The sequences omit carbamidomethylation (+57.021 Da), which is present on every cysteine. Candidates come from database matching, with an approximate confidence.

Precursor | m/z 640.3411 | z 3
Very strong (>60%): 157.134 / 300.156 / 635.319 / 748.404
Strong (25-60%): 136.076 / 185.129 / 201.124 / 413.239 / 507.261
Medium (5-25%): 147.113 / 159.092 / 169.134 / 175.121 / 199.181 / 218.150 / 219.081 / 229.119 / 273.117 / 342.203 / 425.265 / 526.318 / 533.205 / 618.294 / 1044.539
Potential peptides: {"ALDLLMESNAIIQSMAAK": "99%"}
PTMs: none
Formula: C82H143N21O27S2
Precursor mass error: +5.8 ppm
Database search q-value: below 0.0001
Protein match: 2-amino-3-ketobutyrate coenzyme A ligase, mitochondrial (Gcat, O88986)
Position in protein: 306-323
Taxon: Mus musculus
Fragment ions: 147.113 -> y1, 218.150 -> y2, 507.261 -> y5, 635.319 -> y6, 748.404 -> y7, 185.129 -> b2, 300.156 -> b3, 413.239 -> b4, 201.124 -> y2-NH3, 618.294 -> y6-NH3, 157.134 -> a2, 219.081 -> int SM, 229.119 -> int LD, 273.117 -> int SNA, 342.203 -> int LDL

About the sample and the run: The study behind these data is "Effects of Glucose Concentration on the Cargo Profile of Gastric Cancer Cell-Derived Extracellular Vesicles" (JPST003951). Taxon: Mus musculus. Conditions of this sample: strain: GAN-KP gastric cancer cells; material: extracellular vesicles from conditioned medium. Proteolysis was carried out with trypsin. MS instrument: Q Exactive.